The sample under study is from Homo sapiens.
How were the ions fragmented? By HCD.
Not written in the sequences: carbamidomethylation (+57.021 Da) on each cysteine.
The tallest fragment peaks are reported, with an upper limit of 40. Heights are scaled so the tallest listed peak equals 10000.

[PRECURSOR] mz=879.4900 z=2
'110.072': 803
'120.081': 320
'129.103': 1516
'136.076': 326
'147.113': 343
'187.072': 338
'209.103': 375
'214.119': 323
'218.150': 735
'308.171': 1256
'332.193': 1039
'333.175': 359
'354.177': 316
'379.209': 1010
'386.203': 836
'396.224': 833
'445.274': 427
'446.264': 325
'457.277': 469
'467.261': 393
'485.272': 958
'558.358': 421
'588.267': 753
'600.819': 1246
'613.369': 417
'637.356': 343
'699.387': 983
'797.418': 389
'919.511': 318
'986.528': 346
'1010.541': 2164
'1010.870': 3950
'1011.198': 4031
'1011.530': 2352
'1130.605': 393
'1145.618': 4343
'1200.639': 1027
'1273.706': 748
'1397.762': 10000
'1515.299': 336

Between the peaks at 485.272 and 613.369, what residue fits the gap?
It works out to 128.097, which fits lysine (K) (residue mass 128.095).

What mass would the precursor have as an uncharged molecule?
Evaluating 2 × (m/z − 1.00728) gives 1756.965 Da.

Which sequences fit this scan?
VGGASLKPEFVDIINAK
Match confidence: secure, 99%

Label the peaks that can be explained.
147.11 (y1 +K), 218.15 (y2 +A), 332.19 (y3 +N), 445.27 (y4 +I), 558.36 (y5 +I), 919.51 (y8 +FVD), 1145.62 (y10 +PE), 1273.71 (y11 +K), 637.36 (y11++), 214.12 (b3 +VGG), 485.27 (b6 +ASL), 613.37 (b7 +K), 986.53 (b10 +PEF), 1200.64 (b12 +VD), 600.82 (b12++), 354.18 (b5-H2O), 467.26 (b6-H2O), 129.10 (a2), 457.28 (a6), 588.27 (PEFVD internal), 120.08 (imm F)

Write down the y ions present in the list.
y1, y2, y3, y4, y5, y8, y10 and y11.

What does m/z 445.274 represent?
m/z 445.274 is due to y4, that is, the last 4 residues (INAK), charge 1+.

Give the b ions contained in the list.
b3, b6, b7, b10 and b12.

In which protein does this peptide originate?
Triosephosphate isomerase (TPI1, P60174), residues 232 to 248.